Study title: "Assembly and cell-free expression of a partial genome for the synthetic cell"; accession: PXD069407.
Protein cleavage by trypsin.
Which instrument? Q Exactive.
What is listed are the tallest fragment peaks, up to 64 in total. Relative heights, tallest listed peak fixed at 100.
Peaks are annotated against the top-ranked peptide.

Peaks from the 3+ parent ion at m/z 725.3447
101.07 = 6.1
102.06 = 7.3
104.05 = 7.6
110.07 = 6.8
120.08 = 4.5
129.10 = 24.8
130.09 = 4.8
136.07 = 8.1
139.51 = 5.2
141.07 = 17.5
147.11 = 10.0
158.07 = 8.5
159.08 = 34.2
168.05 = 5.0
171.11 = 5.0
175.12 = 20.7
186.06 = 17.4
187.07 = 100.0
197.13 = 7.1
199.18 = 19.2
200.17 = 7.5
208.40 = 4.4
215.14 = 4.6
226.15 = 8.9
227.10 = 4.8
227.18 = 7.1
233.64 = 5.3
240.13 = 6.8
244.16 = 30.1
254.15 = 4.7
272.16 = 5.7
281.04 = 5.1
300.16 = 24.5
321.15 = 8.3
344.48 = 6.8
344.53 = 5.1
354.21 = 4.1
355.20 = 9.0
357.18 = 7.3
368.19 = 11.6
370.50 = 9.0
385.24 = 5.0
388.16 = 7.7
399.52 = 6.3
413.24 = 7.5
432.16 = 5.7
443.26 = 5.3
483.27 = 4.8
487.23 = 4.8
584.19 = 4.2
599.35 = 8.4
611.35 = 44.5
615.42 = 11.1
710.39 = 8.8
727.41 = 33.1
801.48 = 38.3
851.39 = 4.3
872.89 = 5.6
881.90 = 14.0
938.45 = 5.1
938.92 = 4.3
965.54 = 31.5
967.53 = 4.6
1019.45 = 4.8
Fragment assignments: y1+ +K at 147.11, y2+ +P at 244.16, y4+ +AQ at 443.26, y6+ +PA at 611.35, y9+ +PEK at 965.54, y9++ at 483.27, b2+ +GE at 187.07, b3+ +I at 300.16, b4+ +L at 413.24, y1-H2O+ at 129.10, y1-NH3+ at 130.09, y2-H2O+ at 226.15, y3-H2O+ at 354.21, y3-NH3+ at 355.20, a2+ at 159.08, a3+ at 272.16, a4+ at 385.24, int. LG at 171.11, int. IL-CO at 199.18, int. PE at 227.10, int. IL at 227.18, int. PAA at 240.13, int. PAAQ at 368.19, imm. Q at 101.07, imm. E at 102.06, imm. M at 104.05
What it could be: {"GEILGGMAAVEQPEKPAAQPK and an iron(III) ion in place of three protons (+52.911 Da), position not fixed by the fragments": "40%"}
Neutral mass: 2173.012 Da